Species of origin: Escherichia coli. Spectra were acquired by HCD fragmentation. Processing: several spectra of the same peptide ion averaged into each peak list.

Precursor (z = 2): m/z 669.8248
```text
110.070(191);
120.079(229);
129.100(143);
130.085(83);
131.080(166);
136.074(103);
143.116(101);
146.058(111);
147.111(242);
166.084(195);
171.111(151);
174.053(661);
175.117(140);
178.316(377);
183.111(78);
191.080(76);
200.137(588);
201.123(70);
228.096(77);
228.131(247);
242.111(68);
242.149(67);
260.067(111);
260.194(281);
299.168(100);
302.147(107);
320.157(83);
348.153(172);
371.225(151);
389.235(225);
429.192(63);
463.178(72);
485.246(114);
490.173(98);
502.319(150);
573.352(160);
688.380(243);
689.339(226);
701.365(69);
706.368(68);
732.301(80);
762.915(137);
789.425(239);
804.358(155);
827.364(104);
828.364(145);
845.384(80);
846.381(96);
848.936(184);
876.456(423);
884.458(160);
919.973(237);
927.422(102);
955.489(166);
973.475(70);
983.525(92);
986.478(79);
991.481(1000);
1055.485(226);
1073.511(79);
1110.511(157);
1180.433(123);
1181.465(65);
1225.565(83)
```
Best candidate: IW[+47.9847]DSTDALELK 99%
PTMs: trioxidation on W2
Theoretical neutral mass: 1337.6351 Da
Cleavages seen: 9 of 10
Species: Escherichia coli
Peaks accounted for: 129.100 -> y1-H2O; 130.085 -> y1-NH3; 147.111 -> y1; 260.194 -> y2; 320.157 -> a2; 348.153 -> b2; 371.225 -> y3-H2O; 389.235 -> y3; 429.192 -> internal DALE; 463.178 -> b3; 502.319 -> y4; 573.352 -> y5; 688.380 -> y6; 789.425 -> y7; 876.456 -> y8; 973.475 -> y9-H2O; 991.481 -> y9